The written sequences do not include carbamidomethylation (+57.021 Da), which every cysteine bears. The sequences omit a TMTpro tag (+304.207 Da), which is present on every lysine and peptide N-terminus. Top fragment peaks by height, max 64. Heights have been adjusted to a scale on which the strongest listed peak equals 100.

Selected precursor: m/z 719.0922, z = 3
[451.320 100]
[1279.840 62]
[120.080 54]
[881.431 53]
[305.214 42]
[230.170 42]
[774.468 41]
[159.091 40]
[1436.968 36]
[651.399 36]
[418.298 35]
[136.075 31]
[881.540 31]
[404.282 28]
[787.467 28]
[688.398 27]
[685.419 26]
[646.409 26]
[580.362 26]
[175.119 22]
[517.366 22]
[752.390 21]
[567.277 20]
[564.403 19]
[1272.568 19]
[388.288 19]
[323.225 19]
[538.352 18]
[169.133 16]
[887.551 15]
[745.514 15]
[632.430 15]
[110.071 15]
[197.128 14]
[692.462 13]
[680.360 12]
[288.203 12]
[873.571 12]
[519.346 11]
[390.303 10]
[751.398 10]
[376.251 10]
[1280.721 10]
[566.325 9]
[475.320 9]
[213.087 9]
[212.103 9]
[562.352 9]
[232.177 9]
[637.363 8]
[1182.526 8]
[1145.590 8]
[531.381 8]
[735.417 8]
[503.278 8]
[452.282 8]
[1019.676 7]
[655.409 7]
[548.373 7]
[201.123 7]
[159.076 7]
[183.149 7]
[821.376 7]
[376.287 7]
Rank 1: VLEQLTGQTPVFSK
Confidence in the match: almost certain
Alternative assignments: none
PTMs: only the fixed ones; Precursor mass error: +0.1 ppm; Explained intensity: 32%; Cleavages seen: 9 of 13; Protein match: Large ribosomal subunit protein uL5 (Rpl11, Q9CXW4)
Interpreted peaks:
y1+	451.32
imm F	120.08
tag ion	305.21
b4+	774.47
y5+	881.54
b1+	404.28
y3+	685.42
b3+	646.41
b2+	517.37
y2+	538.35
b5+	887.55
a1+	376.29
Likely also present: M(ox)DLAGDSDGWVSLAELR, 3+, precursor 719.03. Ions: y1+ 175.12, y2+ 288.20, b2+ 567.28, b3+ 680.36, y6+ 688.40, b4+ 751.40, y7+ 787.47, y10+ 1145.59, b9+ 1182.53

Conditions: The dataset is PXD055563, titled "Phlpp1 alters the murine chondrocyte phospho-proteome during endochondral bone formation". Biological source: Mus musculus. Recorded for this sample: material: chondrocytes; extract: total protein (unenriched); fraction: 07. Peptides were produced with trypsin as the protease. MS/MS acquired on Orbitrap Fusion Lumos.